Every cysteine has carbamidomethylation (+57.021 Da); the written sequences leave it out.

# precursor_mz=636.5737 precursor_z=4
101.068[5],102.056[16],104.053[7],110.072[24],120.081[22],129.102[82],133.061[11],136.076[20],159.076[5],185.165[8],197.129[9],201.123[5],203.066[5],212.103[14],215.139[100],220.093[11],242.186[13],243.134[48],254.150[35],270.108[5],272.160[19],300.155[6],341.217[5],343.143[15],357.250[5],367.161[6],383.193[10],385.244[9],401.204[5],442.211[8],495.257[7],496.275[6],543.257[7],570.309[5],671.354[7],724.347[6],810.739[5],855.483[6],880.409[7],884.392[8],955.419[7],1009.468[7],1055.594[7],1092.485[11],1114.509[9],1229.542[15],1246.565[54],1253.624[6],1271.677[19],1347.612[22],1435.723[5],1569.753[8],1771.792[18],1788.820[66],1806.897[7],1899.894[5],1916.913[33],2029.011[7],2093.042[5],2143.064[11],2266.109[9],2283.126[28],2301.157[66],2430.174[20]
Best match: LEGTLLKPNMVTPGHACTQKFSN (prob. 0.99)
Modified residues: only the fixed ones; Intensity explained: 72%; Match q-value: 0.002; Observed mass: 2542.266 Da
Annotation: a2 (215.139); y16 (1788.820); y21 (2301.157); y11 (1246.565); b2 (243.134); y17 (1916.913); y21-H2O (2283.126); H immonium (110.072); y12 (1347.612); F immonium (120.081); y22 (2430.174); a3 (272.160); y16-NH3 (1771.792); E immonium (102.056); internal PNM (343.143); y11-NH3 (1229.542); internal PN (212.103); internal LK (242.186); y19 (2143.064); y9 (1092.485); y1 (133.061); y2 (220.093); b4-H2O (383.193); internal GTLL (385.244); internal PNMV (442.211); y7 (884.392); internal PNMVT (543.257); y8 (955.419); y4 (495.257); M immonium (104.053); b5-H2O (496.275); b3 (300.155); y3 (367.161); internal VT (201.123); y22+++ (810.739); y2-NH3 (203.066); y17-NH3 (1899.894); internal GT (159.076); b4 (401.204)

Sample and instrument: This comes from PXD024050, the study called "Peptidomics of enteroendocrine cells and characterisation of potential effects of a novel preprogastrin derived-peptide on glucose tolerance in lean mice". The sample was prepared from Mus musculus. The samples were not digested with a protease. Acquisition was done on Q Exactive.